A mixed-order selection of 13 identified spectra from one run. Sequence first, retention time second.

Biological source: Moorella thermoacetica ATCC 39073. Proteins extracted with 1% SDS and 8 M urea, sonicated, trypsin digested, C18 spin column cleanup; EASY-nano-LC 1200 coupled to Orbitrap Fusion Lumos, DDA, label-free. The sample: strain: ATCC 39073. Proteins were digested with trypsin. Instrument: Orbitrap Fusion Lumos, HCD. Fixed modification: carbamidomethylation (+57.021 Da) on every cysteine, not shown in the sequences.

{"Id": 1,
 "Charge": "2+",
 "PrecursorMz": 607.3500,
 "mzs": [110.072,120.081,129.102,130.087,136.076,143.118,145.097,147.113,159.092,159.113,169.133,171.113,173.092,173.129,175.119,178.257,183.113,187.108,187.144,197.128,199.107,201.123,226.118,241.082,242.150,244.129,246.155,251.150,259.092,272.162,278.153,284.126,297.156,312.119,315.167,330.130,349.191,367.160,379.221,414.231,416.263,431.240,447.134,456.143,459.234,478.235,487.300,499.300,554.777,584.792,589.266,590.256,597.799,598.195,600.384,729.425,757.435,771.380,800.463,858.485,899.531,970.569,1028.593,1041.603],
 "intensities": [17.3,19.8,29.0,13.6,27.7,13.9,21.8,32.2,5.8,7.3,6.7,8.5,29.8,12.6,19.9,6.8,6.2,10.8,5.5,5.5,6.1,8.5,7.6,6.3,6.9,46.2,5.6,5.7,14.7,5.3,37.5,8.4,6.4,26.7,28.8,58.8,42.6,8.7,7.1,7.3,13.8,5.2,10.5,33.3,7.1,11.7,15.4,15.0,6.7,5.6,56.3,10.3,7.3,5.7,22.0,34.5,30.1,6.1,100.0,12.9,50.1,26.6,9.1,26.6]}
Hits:
#1 TAAAVAELAGLAR | firm
Interpreted peaks:
* 145.097 = a2
* 173.092 = b2
* 175.119 = y1
* 226.118 = b3-H2O
* 242.150 = internal AAV
* 244.129 = b3
* 246.155 = y2
* 297.156 = b4-H2O
* 315.167 = b4
* 414.231 = b5
* 416.263 = y4
* 487.300 = y5
* 600.384 = y6
* 729.425 = y7
* 800.463 = y8
* 899.531 = y9
* 970.569 = y10
* 1041.603 = y11
Eluted at 72.4 min

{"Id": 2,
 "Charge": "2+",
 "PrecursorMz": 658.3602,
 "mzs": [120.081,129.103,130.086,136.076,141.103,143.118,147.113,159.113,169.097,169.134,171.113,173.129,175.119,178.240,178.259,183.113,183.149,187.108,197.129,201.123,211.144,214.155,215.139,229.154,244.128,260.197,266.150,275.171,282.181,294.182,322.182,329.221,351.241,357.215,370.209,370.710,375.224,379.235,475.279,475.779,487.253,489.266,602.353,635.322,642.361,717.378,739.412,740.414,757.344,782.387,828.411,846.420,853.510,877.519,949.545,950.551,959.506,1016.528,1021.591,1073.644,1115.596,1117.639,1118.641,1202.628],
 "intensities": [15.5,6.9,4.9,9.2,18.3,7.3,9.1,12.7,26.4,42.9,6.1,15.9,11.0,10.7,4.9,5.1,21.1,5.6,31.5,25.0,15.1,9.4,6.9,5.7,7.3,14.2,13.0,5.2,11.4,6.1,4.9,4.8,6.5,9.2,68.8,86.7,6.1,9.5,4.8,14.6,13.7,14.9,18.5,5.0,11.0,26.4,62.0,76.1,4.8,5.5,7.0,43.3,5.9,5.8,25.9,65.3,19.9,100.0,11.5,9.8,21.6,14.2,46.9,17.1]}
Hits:
#1 LSVGLEDLNDLK | firm
Interpreted peaks:
* 129.103 = y1-H2O
* 130.086 = y1-NH3
* 147.113 = y1
* 173.129 = a2
* 183.113 = b2-H2O
* 201.123 = b2
* 244.128 = internal SVG
* 260.197 = y2
* 282.181 = b3-H2O
* 329.221 = a4
* 357.215 = b4
* 375.224 = y3
* 489.266 = y4
* 602.353 = y5
* 717.378 = y6
* 828.411 = y7-H2O
* 846.420 = y7
* 959.506 = y8
* 1016.528 = y9
* 1115.596 = y10
* 1202.628 = y11
Eluted at 83.3 min

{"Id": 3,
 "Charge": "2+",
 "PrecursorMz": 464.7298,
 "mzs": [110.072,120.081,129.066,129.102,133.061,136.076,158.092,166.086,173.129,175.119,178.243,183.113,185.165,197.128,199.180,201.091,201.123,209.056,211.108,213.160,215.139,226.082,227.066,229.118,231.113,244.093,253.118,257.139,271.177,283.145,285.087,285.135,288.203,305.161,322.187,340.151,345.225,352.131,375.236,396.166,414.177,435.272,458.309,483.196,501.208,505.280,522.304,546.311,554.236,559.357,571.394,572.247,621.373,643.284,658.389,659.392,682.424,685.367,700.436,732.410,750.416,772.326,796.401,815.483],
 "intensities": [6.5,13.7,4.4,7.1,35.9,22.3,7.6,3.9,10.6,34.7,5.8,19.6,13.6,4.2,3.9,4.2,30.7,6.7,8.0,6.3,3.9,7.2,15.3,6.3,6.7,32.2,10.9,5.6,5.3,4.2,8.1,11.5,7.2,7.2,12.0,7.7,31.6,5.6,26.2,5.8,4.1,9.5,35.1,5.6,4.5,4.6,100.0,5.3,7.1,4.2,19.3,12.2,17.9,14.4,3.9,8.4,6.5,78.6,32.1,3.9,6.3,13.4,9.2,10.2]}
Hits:
#1 DQYFSLR | firm
Interpreted peaks:
* 120.081 = immonium F
* 136.076 = immonium Y
* 158.092 = y1-NH3
* 173.129 = internal SL-CO
* 175.119 = y1
* 183.113 = internal SL-H2O
* 201.123 = internal SL
* 226.082 = b2-H2O
* 227.066 = b2-NH3
* 244.093 = b2
* 271.177 = y2-NH3
* 288.203 = y2
* 375.236 = y3
* 505.280 = y4-NH3
* 522.304 = y4
* 685.367 = y5
* 796.401 = y6-NH3
Probable co-eluting peptide: HFESAAEVSLFR, 3+, precursor 464.90. Ions: b2 285.135, y2 322.187, b3 414.177, y3 435.272, b4 501.208, b5 572.247, y5 621.373, b6 643.284, y6 750.416, b7 772.326
Eluted at 57.6 min

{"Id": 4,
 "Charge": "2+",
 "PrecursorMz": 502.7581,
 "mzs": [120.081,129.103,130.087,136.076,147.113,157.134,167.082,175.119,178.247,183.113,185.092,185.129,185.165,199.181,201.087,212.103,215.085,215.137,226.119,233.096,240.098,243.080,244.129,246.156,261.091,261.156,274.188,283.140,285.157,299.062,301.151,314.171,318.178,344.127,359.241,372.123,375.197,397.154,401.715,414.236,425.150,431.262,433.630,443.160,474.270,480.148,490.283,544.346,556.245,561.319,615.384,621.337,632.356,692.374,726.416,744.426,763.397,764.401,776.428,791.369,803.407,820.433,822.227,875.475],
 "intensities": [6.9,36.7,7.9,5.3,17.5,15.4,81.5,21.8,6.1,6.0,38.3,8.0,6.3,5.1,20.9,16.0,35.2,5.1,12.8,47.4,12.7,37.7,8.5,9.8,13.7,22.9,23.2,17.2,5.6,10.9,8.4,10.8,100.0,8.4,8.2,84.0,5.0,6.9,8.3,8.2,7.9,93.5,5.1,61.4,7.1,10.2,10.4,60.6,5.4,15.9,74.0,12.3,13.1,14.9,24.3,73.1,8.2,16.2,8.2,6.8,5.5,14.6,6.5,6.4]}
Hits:
#1 EMEALLGNK | firm
Interpreted peaks:
* 129.103 = y1-H2O
* 130.087 = y1-NH3
* 147.113 = y1
* 157.134 = internal AL-CO
* 185.129 = internal AL
* 201.087 = internal EA
* 233.096 = a2
* 243.080 = b2-H2O
* 244.129 = y2-NH3
* 261.091 = b2
* 261.156 = y2
* 285.157 = internal LGN
* 301.151 = y3-NH3
* 314.171 = internal EAL
* 318.178 = y3
* 372.123 = b3-H2O
* 414.236 = y4-NH3
* 431.262 = y4
* 443.160 = b4-H2O
* 544.346 = y5
* 556.245 = b5-H2O
* 615.384 = y6
* 726.416 = y7-H2O
* 744.426 = y7
* 875.475 = y8
Eluted at 41.4 min

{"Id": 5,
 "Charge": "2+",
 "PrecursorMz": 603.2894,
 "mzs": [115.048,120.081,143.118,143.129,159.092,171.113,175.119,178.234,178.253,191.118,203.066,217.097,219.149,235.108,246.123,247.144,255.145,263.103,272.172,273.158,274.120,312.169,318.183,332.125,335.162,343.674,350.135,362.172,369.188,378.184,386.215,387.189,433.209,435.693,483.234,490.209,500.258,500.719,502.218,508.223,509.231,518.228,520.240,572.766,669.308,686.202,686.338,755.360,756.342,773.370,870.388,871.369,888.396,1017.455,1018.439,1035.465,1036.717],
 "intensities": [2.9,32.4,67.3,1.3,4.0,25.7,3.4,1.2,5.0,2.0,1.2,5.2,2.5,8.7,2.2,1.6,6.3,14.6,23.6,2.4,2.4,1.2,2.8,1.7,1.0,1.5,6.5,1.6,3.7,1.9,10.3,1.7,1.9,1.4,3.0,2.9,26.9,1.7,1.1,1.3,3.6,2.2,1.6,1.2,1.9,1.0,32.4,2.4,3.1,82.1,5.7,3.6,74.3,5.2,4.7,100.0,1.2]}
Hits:
#1 AVFDSWNNPR | firm
Interpreted peaks:
* 120.081 = immonium F
* 143.118 = a2
* 159.092 = immonium W
* 171.113 = b2
* 175.119 = y1
* 203.066 = internal DS
* 219.149 = internal VF-CO
* 235.108 = internal FD-CO
* 246.123 = internal SW-CO
* 247.144 = internal VF
* 255.145 = y2-NH3
* 263.103 = internal FD
* 272.172 = y2
* 274.120 = internal SW
* 318.183 = b3
* 332.125 = internal FDS-H2O
* 335.162 = y5-NH3++
* 343.674 = y5++
* 350.135 = internal FDS
* 362.172 = internal VFD
* 369.188 = y3-NH3
* 378.184 = y6-H2O++
* 386.215 = y3
* 387.189 = y6++
* 433.209 = b4
* 435.693 = y7-H2O++
* 483.234 = y4-NH3
* 500.258 = y4
* 509.231 = y8-H2O++
* 520.240 = b5
* 669.308 = y5-NH3
* 686.338 = y5
* 755.360 = y6-H2O
* 756.342 = y6-NH3
* 773.370 = y6
* 870.388 = y7-H2O
* 871.369 = y7-NH3
* 888.396 = y7
* 1017.455 = y8-H2O
* 1018.439 = y8-NH3
* 1035.465 = y8
Eluted at 54.9 min

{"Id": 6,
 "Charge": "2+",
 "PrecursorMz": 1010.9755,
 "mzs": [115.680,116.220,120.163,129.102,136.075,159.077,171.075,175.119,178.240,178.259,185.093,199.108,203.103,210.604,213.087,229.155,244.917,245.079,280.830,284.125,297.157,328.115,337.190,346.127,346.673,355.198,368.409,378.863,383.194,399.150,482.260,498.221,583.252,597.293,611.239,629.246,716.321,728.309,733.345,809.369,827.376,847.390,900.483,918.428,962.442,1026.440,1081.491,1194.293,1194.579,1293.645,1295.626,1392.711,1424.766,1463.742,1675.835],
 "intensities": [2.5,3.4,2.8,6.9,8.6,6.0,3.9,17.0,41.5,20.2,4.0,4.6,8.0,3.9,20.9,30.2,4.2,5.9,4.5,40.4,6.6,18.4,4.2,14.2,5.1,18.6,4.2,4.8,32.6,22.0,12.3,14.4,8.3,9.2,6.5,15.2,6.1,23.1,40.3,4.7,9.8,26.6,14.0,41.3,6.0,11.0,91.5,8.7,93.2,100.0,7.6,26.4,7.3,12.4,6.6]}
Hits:
#1 TEDPDAVVIYANPAQMMR | firm
Interpreted peaks:
* 136.075 = immonium Y
* 175.119 = y1
* 203.103 = a2
* 213.087 = b2-H2O
* 245.079 = internal ED
* 284.125 = internal PDA
* 297.157 = internal PAQ
* 328.115 = b3-H2O
* 346.127 = b3
* 383.194 = internal PDAV
* 399.150 = internal DPDA
* 482.260 = internal PDAVV
* 629.246 = b6
* 716.321 = y6-NH3
* 728.309 = b7
* 733.345 = y6
* 809.369 = b8-H2O
* 827.376 = b8
* 847.390 = y7
* 918.428 = y8
* 1081.491 = y9
* 1194.579 = y10
* 1293.645 = y11
* 1392.711 = y12
* 1463.742 = y13
* 1675.835 = y15
Eluted at 87.7 min

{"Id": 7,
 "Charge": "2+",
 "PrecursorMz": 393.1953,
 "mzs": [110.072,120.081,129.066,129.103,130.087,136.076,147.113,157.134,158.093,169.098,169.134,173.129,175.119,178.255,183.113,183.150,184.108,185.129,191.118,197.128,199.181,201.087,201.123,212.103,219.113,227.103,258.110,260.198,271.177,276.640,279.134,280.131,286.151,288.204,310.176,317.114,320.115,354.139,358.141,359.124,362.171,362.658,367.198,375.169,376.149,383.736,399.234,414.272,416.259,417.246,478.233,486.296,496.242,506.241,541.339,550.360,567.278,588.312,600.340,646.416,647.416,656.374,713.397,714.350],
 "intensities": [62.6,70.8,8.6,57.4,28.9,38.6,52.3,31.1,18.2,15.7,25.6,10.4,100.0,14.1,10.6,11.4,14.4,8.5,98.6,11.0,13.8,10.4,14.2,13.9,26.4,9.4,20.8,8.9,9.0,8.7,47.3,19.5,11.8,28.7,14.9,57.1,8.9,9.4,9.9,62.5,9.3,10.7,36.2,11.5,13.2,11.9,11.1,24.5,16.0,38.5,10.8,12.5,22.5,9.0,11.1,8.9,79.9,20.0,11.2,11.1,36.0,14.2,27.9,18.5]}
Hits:
#1 AFAYEGK | good
#2 AFAEYGK | speculative
Two adjacent residues could be the other way round.
Interpreted peaks (best match):
* 120.081 = immonium F
* 129.103 = y1-H2O
* 130.087 = y1-NH3
* 136.076 = immonium Y
* 147.113 = y1
* 191.118 = a2
* 219.113 = b2
* 478.233 = y4-H2O
* 496.242 = y4
* 567.278 = y5
* 714.350 = y6
Eluted at 21.1 min

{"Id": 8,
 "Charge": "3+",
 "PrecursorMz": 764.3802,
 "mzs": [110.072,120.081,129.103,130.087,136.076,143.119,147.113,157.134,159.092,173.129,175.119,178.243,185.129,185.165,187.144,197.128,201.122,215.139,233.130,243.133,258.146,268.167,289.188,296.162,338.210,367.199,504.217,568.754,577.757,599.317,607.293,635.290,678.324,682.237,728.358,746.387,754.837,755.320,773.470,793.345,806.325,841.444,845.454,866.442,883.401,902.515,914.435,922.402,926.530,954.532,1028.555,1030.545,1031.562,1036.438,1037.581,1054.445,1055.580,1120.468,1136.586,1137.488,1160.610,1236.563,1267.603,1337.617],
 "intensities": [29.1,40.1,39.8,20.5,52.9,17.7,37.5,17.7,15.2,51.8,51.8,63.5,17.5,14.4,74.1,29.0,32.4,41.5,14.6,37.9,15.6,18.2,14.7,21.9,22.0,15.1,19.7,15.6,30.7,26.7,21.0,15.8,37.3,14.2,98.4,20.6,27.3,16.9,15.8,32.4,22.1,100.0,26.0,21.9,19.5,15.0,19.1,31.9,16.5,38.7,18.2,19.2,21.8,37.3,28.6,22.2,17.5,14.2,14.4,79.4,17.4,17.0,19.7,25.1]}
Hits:
#1 REVVDEIITVTNEDAMETAR | firm
Interpreted peaks:
* 175.119 = y1
* 599.317 = b5
* 607.293 = y5
* 678.324 = y6
* 728.358 = b6
* 793.345 = y7
* 841.444 = b7
* 922.402 = y8
* 926.530 = a8
* 954.532 = b8
* 1036.438 = y9
* 1037.581 = b9-H2O
* 1055.580 = b9
* 1120.468 = y10-NH3
* 1137.488 = y10
* 1236.563 = y11
* 1337.617 = y12
Eluted at 82.6 min

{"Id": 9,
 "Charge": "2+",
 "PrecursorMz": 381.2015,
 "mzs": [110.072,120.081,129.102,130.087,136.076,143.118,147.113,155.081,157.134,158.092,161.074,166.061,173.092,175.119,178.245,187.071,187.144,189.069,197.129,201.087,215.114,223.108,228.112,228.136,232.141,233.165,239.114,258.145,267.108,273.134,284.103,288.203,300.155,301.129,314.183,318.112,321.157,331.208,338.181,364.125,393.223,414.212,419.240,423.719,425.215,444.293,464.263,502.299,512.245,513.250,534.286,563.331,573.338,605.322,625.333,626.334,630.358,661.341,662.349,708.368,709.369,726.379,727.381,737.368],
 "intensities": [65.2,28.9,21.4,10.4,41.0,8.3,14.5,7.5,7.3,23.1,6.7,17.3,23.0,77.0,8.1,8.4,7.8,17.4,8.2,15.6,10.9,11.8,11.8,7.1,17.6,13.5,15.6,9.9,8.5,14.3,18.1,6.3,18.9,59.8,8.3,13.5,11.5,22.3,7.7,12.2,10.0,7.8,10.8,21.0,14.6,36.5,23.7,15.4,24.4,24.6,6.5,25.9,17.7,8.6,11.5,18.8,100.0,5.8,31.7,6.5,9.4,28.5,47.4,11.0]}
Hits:
#1 MGELVGR | firm
Interpreted peaks:
* 158.092 = y1-NH3
* 161.074 = a2
* 175.119 = y1
* 189.069 = b2
* 215.114 = y2-NH3
* 232.141 = y2
* 300.155 = internal GEL
* 314.183 = y3-NH3
* 318.112 = b3
* 331.208 = y3
* 444.293 = y4
* 573.338 = y5
* 630.358 = y6
Eluted at 22.8 min

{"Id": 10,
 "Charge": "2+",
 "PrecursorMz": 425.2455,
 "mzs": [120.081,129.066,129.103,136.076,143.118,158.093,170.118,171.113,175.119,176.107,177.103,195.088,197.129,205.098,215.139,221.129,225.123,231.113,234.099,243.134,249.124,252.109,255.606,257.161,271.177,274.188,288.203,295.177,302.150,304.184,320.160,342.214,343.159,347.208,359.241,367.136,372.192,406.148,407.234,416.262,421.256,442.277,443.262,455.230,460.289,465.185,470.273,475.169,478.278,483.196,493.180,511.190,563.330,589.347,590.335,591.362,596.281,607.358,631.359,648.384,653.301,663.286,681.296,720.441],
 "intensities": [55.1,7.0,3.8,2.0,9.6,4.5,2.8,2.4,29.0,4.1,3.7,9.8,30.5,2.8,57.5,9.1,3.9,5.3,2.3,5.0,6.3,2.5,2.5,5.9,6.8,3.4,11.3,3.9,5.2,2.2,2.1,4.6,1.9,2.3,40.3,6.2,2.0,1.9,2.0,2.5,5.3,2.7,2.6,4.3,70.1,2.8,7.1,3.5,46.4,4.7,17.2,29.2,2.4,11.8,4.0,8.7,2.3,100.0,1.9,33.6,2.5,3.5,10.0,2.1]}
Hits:
#1 EIFTALR | firm
Interpreted peaks:
* 120.081 = immonium F
* 158.093 = y1-NH3
* 175.119 = y1
* 215.139 = a2
* 221.129 = internal FT-CO
* 225.123 = b2-H2O
* 231.113 = internal FT-H2O
* 243.134 = b2
* 249.124 = internal FT
* 271.177 = y2-NH3
* 288.203 = y2
* 295.177 = y5-H2O++
* 302.150 = internal FTA-H2O
* 304.184 = y5++
* 320.160 = internal FTA
* 342.214 = y3-NH3
* 359.241 = y3
* 372.192 = b3-H2O
* 442.277 = y4-H2O
* 443.262 = y4-NH3
* 460.289 = y4
* 589.347 = y5-H2O
* 590.335 = y5-NH3
* 607.358 = y5
* 720.441 = y6
Eluted at 50.4 min

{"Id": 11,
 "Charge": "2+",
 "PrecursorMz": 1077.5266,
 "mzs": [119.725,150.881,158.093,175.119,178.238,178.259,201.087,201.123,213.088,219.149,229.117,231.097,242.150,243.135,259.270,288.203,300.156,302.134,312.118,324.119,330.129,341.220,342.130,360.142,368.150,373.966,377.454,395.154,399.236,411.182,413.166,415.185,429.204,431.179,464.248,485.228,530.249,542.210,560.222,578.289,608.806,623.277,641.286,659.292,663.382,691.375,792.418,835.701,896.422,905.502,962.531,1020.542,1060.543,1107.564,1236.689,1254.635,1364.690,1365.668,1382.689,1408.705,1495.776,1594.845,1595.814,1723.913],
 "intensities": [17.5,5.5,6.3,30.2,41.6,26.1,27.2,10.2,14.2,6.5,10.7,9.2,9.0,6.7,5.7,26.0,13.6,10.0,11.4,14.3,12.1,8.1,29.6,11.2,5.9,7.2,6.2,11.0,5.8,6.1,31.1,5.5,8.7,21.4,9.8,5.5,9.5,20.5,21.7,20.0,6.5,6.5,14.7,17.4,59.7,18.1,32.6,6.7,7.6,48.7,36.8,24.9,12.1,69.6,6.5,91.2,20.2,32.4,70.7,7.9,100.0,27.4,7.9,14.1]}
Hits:
#1 ETEAEVLQFSDLTLNTSTR | good
Interpreted peaks:
* 158.093 = y1-NH3
* 175.119 = y1
* 201.087 = internal EA
* 201.123 = internal EV-CO
* 213.088 = b2-H2O
* 229.117 = internal EV
* 231.097 = b2
* 242.150 = internal LQ
* 300.156 = internal AEV
* 302.134 = internal TEA
* 312.118 = internal EAE-H2O
* 330.129 = internal EAE
* 341.220 = internal VLQ
* 342.130 = b3-H2O
* 360.142 = b3
* 413.166 = b4-H2O
* 431.179 = b4
* 464.248 = y4
* 542.210 = b5-H2O
* 560.222 = b5
* 578.289 = y5
* 641.286 = b6-H2O
* 659.292 = b6
* 691.375 = y6
* 792.418 = y7
* 905.502 = y8
* 1020.542 = y9
* 1107.564 = y10
* 1254.635 = y11
* 1364.690 = y12-H2O
* 1365.668 = y12-NH3
* 1382.689 = y12
* 1495.776 = y13
* 1594.845 = y14
* 1723.913 = y15
Eluted at 94.6 min

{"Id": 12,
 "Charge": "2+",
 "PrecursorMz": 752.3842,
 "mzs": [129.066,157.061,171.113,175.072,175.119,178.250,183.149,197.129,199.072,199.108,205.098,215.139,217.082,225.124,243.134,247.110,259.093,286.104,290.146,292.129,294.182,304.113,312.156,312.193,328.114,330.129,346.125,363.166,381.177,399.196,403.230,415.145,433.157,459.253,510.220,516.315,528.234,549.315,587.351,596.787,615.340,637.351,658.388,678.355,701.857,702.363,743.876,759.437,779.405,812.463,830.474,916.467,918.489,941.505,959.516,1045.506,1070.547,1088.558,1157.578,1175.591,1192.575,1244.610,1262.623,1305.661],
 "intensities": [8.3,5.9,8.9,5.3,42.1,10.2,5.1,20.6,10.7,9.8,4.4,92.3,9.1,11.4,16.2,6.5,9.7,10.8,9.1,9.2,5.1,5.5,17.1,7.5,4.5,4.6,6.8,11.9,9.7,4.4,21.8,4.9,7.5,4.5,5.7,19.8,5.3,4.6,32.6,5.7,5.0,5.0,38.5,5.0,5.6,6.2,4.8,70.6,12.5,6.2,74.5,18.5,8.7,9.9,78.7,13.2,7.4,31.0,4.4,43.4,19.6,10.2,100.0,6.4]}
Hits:
#1 TPIFEHTELFNR | firm
Interpreted peaks:
* 171.113 = a2
* 175.119 = y1
* 199.108 = b2
* 294.182 = b3-H2O
* 312.193 = b3
* 549.315 = y4
* 596.787 = y9++
* 678.355 = y5
* 701.857 = y11++
* 702.363 = y11++ iso1
* 743.876 = precursor-NH3++
* 779.405 = y6
* 916.467 = y7
* 1045.506 = y8
* 1192.575 = y9
* 1305.661 = y10
Probable co-eluting peptide: EISSEEATAAIIDR, 2+, precursor 752.88. Ions: b2 243.134, y2 290.146, y3 403.230, y4 516.315, y5 587.351, y6 658.388, y7 759.437, y8 830.474, y9 959.516, y10 1088.558, y11 1175.591, y12 1262.623
Eluted at 62.0 min

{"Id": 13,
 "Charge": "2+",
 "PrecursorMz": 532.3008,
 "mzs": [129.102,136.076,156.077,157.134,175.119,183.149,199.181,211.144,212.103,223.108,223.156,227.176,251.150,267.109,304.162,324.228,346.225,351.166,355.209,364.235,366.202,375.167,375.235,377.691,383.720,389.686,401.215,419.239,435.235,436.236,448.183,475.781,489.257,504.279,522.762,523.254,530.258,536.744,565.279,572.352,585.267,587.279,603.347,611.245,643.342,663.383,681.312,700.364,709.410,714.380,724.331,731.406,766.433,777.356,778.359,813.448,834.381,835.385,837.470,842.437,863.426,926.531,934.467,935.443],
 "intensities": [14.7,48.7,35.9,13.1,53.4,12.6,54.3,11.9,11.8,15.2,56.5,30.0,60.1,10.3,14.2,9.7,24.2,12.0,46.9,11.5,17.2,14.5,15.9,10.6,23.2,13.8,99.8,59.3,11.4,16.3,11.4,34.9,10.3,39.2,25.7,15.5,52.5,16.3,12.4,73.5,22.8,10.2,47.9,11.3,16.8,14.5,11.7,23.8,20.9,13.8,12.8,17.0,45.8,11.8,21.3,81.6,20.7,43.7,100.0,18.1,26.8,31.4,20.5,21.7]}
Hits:
#1 HLLLADPER | firm
Interpreted peaks:
* 175.119 = y1
* 223.156 = a2
* 251.150 = b2
* 304.162 = y2
* 346.225 = b3-H2O
* 364.235 = b3
* 401.215 = y3
* 436.236 = b8-H2O++
* 587.279 = y5
* 663.383 = b6
* 700.364 = y6
* 813.448 = y7
* 926.531 = y8
Eluted at 30.1 min